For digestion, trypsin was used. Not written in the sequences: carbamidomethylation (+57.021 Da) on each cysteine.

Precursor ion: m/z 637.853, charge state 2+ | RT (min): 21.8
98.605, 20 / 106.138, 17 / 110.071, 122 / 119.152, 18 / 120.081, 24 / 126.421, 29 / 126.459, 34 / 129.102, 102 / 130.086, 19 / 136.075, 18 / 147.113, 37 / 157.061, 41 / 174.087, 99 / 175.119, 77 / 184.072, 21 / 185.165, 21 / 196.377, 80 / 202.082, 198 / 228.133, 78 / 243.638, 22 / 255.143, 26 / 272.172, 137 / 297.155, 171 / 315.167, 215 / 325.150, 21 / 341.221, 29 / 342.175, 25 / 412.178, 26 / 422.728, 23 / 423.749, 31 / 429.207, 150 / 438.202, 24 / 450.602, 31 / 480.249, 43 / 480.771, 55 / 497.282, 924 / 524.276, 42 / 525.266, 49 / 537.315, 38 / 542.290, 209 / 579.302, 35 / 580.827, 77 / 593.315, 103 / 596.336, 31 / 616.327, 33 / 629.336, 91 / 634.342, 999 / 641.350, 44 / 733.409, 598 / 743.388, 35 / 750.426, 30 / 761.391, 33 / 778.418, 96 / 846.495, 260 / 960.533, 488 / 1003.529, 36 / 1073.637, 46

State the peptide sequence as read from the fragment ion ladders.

Precursor m/z = 637.853, charge = 2+, neutral mass = 1273.691 Da.

y series from the C-terminal end, starting value H2O + H+ (19.018):
y1 175.119: +156.101 = R
y2 272.172: +97.053 = P
y4 497.282: +225.110 = a gap that could be P + Q
y5 634.342: +137.060 = H
y6 733.409: +99.067 = V
y7 846.495: +113.086 = L/I
y8 960.533: +114.038 = N
Interval from the last y ion to the full peptide (MH+): 314.17 = a gap that could be K + W

b ladder as read from the N-terminus, with a proton (1.007) as the base:
b2 202.082: +201.075 = a gap that could be N + S
b3 315.167: +113.085 = L/I
b4 429.207: +114.040 = N
b5 542.290: +113.083 = L/I
b6 641.350: +99.060 = V
b7 778.418: +137.068 = H
b9 1003.529: +225.111 = a gap that could be P + Q
What is left from the last b ion to MH+ less water: 253.16 = a gap that could be P + R

So far the sequence reads <201.075>LNLVH<225.111>PR, with masses in place of the unread parts. I and L are not distinguished.

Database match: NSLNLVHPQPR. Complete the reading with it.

NS accounts for the 201.075 gap (calc. 201.075).
PQ accounts for the 225.111 gap (calc. 225.111).
Peptide mass: 1273.689 Da (calculated).

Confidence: confident
Marked peaks: y1 = 175.119, y2 = 272.172, y4 = 497.282, y5 = 634.342, y6 = 733.409, y7 = 846.495, y7²⁺ = 423.749, y8 = 960.533, y8²⁺ = 480.771, y9²⁺ = 537.315, y10²⁺ = 580.827, b2 = 202.082, b3 = 315.167, b4 = 429.207, b5 = 542.290, b6 = 641.350, b7 = 778.418, b9 = 1003.529, y2-NH3 = 255.143, y4-NH3 = 480.249, b2-H2O = 184.072, b3-H2O = 297.155, b4-NH3 = 412.178, b5-H2O = 524.276, b5-NH3 = 525.266, b7-NH3 = 761.391, a2 = 174.087, a7 = 750.426, parent-NH3²⁺ = 629.336, internal LN = 228.133, internal LNL = 341.221, Imm-H = 110.071